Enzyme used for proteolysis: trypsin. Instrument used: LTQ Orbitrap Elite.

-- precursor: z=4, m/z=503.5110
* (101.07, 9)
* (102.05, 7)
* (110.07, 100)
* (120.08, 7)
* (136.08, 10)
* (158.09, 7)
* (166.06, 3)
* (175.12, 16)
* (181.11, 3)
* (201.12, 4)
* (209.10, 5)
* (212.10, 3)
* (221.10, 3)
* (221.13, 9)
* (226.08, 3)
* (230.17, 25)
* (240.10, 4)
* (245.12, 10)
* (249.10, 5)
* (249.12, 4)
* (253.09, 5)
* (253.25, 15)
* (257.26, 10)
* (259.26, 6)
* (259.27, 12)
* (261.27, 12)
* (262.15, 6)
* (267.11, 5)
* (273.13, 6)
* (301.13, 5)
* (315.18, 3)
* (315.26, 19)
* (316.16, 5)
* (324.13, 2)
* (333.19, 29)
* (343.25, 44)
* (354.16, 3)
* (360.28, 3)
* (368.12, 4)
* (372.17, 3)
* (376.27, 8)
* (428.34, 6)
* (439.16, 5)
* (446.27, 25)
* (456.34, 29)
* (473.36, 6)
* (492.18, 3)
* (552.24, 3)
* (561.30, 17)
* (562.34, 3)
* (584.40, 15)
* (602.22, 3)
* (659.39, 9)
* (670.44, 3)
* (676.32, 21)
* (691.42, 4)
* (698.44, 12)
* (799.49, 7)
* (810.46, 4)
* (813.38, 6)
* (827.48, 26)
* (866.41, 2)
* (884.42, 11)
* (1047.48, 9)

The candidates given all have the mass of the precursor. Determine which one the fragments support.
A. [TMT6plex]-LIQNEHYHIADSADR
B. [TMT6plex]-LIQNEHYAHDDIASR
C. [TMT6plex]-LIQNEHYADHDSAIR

Candidate B. The number of matched b and y ions is 8 for A, 14 for B and 11 for C.

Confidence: 0.99
Interpreted peaks: 175.12 = y1 | 262.15 = y2 | 333.19 = y3 | 446.27 = y4 | 561.30 = y5 | 676.32 = y6 | 813.38 = y7 | 884.42 = y8 | 1047.48 = y9 | 343.25 = b1 | 456.34 = b2 | 584.40 = b3 | 698.44 = b4 | 827.48 = b5 | 158.09 = y1-17 | 245.12 = y2-17 | 315.18 = y3-18 | 316.16 = y3-17 | 866.41 = y8-18 | 810.46 = b5-17 | 315.26 = a1 | 428.34 = a2 | 670.44 = a4 | 799.49 = a5 | 181.11 = internal AH-28 | 209.10 = internal AH | 249.10 = internal EH-18 | 253.09 = internal HD | 267.11 = internal EH | 273.13 = internal HY-28 | 301.13 = internal HY | 324.13 = internal AHD | 368.12 = internal HDD | 372.17 = internal HYA | 439.16 = internal AHDD | 101.07 = imm Q | 102.05 = imm E | 110.07 = imm H | 136.08 = imm Y | 230.17 = cleaved tag